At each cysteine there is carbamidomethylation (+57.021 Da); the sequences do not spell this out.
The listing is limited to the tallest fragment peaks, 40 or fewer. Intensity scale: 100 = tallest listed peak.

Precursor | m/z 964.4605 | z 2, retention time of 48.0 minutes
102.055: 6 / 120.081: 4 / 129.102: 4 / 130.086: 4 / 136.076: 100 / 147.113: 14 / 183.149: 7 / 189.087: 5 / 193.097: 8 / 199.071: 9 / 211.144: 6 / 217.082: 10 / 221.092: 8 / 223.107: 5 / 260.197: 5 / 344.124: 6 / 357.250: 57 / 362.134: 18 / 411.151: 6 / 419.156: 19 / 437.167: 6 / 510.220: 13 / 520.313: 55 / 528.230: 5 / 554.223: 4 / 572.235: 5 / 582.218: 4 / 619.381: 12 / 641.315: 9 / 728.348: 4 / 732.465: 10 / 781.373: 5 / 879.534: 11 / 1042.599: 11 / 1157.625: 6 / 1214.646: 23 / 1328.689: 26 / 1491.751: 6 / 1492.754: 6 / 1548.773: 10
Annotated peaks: 147.113 y(1); 260.197 y(2); 357.250 y(3); 520.313 y(4); 619.381 y(5); 732.465 y(6); 879.534 y(7); 1042.599 y(8); 1157.625 y(9); 1214.646 y(10); 1328.689 y(11); 1491.751 y(12); 1548.773 y(13); 217.082 b(2); 437.167 b(4); 129.102 y(1)-H2O; 130.086 y(1)-NH3; 199.071 b(2)-H2O; 362.134 b(3)-H2O; 419.156 b(4)-H2O; 582.218 b(5)-H2O; 102.055 a(1); 189.087 a(2); 183.149 int(PI-CO); 193.097 int(YG-CO); 211.144 int(PI); 221.092 int(YG); 120.081 immonium F; 136.076 immonium Y; 1492.754 y(12) M+1
Peptide candidates:
#1 ESYGYNGDYFLVYPIK (99%)
Modifications: none; Monoisotopic mass: 1926.9040 Da; Explained intensity: 88%; Bond coverage: 14 of 15; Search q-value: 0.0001

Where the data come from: Digested with trypsin. The instrument was Orbitrap Exploris 480, and the fragmentation method was HCD.